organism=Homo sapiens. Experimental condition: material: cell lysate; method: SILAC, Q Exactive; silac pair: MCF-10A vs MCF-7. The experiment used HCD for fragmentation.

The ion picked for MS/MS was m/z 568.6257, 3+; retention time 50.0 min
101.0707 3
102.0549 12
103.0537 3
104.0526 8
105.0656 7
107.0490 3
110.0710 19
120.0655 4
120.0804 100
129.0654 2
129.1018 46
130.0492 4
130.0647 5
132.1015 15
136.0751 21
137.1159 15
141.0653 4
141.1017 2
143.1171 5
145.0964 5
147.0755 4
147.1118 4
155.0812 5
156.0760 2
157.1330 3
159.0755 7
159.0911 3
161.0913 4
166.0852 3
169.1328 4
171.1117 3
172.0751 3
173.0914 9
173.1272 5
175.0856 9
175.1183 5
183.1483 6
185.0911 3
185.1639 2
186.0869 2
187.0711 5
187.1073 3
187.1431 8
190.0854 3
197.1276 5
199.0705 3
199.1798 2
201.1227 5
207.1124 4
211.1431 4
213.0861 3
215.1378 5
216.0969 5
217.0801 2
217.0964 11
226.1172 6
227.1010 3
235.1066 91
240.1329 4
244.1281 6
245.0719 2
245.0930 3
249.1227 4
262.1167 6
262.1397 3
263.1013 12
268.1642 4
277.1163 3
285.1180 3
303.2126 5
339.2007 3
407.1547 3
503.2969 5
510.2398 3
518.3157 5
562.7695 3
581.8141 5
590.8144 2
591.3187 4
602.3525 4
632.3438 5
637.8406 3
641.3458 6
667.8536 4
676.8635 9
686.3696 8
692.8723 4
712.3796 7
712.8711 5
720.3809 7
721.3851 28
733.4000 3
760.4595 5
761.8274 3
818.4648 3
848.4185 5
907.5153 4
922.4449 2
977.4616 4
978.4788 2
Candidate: DFGSFDKFKEKLTAA
Chance of being right: 99%
Formula: C79H118N18O24
Matched intensity: 39%
Protein: Superoxide dismutase [Mn], mitochondrial (SOD2, P04179)
Protein positions: 124-138
Observed mass: 1702.855 Da
Residues whose order the peaks leave open: D1-F2, F5-D6, K9-L12
Ion assignments:
y2	161.0913
y3	262.1397
y7	760.4595
y8	907.5153
y9++	518.3157
y12++	692.8723
y13++	721.3851
b2	263.1013
b4	407.1547
y3-H2O	244.1281
y13-H2O++	712.3796
b2-H2O	245.0930
b12-H2O++	712.8711
a2	235.1066
immonium E	102.0549
immonium F	120.0804